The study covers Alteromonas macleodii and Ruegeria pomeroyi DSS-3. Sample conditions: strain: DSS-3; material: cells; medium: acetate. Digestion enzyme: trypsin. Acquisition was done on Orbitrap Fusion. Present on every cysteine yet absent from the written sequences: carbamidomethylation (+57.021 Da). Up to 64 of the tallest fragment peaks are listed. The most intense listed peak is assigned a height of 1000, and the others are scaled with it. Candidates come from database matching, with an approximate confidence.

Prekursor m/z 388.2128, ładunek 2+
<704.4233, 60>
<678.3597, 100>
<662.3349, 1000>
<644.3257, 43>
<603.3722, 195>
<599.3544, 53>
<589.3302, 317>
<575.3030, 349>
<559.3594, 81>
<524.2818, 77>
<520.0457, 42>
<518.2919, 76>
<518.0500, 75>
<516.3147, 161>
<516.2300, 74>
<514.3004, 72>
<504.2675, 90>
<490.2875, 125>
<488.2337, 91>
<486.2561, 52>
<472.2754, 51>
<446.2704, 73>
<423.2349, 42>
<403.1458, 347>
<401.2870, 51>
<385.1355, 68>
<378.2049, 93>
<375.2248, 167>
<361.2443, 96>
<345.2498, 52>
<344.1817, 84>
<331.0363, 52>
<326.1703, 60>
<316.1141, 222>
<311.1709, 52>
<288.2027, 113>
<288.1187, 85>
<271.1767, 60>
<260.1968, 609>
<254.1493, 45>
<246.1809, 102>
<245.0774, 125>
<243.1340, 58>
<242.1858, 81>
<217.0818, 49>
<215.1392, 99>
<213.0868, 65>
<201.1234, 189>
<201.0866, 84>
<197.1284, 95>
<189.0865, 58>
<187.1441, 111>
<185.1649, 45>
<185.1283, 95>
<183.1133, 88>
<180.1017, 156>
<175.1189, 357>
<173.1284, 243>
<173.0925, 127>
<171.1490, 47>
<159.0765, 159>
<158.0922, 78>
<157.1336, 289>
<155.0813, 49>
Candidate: ISAEDLK
Reliability: 0.99
PTMs: none; Mass error: -1.7 ppm; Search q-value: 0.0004; Protein match: Soluble pyridine nucleotide transhydrogenase (sthA, Q5LLU3); Neutral mass: 774.411 Da
Fragment matches: 173.1284 is a2, 183.1133 is b2-H2O, 201.1234 is b2, 242.1858 is y2-H2O, 254.1493 is b3-H2O, 260.1968 is y2, 288.1187 is int(SAE), 316.1141 is int(AED), 375.2248 is y3, 403.1458 is int(SAED), 486.2561 is y4-H2O, 488.2337 is a5, 504.2675 is y4, 516.2300 is b5, 575.3030 is y5, 644.3257 is y6-H2O, 662.3349 is y6